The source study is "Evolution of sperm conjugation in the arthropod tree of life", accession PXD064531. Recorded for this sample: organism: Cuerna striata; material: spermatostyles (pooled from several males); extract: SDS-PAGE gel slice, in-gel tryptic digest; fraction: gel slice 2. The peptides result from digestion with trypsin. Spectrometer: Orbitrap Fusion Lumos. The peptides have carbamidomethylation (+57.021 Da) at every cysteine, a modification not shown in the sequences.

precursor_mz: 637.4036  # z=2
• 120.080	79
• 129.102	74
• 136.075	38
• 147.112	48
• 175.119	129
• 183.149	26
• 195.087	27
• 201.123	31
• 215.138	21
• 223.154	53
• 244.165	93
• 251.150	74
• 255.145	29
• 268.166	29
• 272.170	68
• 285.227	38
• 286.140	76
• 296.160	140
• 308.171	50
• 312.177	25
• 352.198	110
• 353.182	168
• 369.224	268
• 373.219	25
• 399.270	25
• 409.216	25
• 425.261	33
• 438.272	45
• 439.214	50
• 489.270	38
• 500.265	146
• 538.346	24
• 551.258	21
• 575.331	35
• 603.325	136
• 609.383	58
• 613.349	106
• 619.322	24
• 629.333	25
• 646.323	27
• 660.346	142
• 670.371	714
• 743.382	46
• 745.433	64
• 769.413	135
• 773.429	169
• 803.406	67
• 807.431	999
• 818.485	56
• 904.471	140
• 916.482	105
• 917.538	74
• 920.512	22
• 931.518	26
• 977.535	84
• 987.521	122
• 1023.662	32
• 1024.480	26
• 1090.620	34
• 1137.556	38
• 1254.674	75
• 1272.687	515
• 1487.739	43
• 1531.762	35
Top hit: HLIQLGVGVIPK
Est. probability: 0.90
Other candidates: none
Chemical formula: C60H104N16O14
Calculated mass: 1272.7918 Da
Mass error: +0.7 ppm
Cleavages seen: 4 of 11
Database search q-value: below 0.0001
Neutral mass: 1272.793 Da
Residues the ladder does not order: H1-L2, I3-G8, V9-I10
Fragment assignments: y_1-H2O 129.102 | y_1 147.112 | a_2 223.154 | y_2 244.165 | b_2 251.150 | b_8 818.485 | y_10 1023.662